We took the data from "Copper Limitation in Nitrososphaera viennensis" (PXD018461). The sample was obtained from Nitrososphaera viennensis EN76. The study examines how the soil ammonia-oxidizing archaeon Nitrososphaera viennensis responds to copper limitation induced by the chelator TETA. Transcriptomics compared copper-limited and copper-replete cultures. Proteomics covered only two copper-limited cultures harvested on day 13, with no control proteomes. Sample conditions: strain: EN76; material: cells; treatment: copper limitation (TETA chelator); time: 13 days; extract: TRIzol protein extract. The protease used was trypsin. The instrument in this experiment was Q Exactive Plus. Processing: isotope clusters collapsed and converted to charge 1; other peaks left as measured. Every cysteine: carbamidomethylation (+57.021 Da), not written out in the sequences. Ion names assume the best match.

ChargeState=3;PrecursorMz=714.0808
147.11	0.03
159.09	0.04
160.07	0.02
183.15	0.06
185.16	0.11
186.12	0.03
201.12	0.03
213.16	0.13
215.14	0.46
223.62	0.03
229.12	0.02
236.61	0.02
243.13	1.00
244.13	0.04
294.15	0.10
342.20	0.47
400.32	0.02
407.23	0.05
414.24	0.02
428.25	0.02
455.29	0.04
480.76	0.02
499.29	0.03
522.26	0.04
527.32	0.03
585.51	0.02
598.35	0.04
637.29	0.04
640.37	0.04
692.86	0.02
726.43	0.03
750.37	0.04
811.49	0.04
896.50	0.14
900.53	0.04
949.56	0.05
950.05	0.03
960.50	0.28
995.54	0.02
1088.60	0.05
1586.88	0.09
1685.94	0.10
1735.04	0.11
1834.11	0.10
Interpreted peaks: {"y1": 147.11, "y2": 294.15, "y3": 407.23, "y4": 522.26, "y5": 637.29, "y6": 750.37, "y8": 960.50, "y8^2+": 480.76, "y9": 1088.60, "y14": 1586.88, "y15": 1685.94, "y17^2+": 949.56, "b2": 243.13, "b3": 342.20, "b4": 455.29, "y8-64": 896.50, "y16-64": 1735.04, "y17-64": 1834.11, "a2": 215.14, "int(VL-28)": 185.16, "int(EV-28)": 201.12, "int(VL)": 213.16, "int(EV)": 229.12, "int(VADK)": 414.24, "int(ADKL)": 428.25}
Top hit: IEVLVADKLAKPIIDDIM(ox)K
Posterior probability: 99%
Modified residues: oxidation on M18
Formula: C97H170N22O29S
Cleavages seen: 12 of 18
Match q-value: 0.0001
Order taken from the database: I1-E2, A6-A10, P12-I13